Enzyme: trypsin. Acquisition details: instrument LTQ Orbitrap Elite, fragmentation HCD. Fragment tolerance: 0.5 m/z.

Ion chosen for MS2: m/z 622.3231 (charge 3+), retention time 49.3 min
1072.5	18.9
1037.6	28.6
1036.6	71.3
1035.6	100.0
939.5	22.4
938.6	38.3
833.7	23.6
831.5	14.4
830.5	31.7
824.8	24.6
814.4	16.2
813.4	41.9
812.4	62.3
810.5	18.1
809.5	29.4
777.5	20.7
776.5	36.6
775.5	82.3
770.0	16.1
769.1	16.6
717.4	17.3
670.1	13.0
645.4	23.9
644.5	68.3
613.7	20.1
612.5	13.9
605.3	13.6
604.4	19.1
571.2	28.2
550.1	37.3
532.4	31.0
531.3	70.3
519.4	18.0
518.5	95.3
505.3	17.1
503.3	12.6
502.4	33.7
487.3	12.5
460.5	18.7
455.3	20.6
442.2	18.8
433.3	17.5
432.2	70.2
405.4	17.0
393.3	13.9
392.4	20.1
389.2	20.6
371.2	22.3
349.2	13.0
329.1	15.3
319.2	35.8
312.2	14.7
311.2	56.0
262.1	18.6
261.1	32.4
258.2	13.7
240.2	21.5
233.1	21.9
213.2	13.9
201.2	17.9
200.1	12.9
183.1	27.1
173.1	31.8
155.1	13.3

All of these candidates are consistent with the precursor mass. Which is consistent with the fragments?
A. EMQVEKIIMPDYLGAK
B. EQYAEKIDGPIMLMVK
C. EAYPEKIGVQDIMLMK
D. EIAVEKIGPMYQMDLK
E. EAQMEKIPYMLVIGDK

E; EAQMEKIPYMLVIGDK.

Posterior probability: 99%
Peak annotations: {"173.1": "a2+", "183.1": "b2-H2O+", "201.2": "b2+", "311.2": "b3-H2O+", "319.2": "y3+", "329.1": "b3+", "432.2": "y4+", "433.3": "y4+ 13C", "442.2": "b4-H2O+", "455.3": "b8-H2O++", "518.5": "y9++", "531.3": "y5+", "532.4": "y5+ 13C", "571.2": "b5-H2O+", "644.5": "y6+", "645.4": "y6+ 13C", "717.4": "b6+ or b12++", "769.1": "y13++", "775.5": "y7+", "776.5": "y7+ 13C", "812.4": "b7-H2O+", "813.4": "b7-H2O+ 13C", "830.5": "b7+", "831.5": "b7+ 13C", "938.6": "y8+", "939.5": "y8+ 13C", "1035.6": "y9+", "1036.6": "y9+ 13C", "1072.5": "b9-H2O+"}